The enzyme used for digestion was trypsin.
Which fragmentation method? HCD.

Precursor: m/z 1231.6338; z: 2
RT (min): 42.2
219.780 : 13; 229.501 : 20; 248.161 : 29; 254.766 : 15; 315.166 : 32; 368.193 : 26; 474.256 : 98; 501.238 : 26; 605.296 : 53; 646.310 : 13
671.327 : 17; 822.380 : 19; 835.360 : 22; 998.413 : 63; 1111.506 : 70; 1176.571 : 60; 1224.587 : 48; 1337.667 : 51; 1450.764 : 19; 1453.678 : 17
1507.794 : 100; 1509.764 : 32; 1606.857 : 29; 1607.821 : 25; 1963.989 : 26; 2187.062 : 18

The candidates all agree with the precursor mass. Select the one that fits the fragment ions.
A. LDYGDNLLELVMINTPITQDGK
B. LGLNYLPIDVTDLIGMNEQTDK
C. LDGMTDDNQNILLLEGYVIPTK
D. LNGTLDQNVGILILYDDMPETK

D fits best. The matched b and y ions number 0 for A, 0 for B, 1 for C and 12 for D.

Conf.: very high
Interpreted peaks:
  248.161 y2
  474.256 y4
  605.296 y5
  835.360 y7
  998.413 y8
  1111.506 y9
  1224.587 y10
  1337.667 y11
  1450.764 y12
  1507.794 y13
  1606.857 y14
  1963.989 y17
  368.193 b4-H2O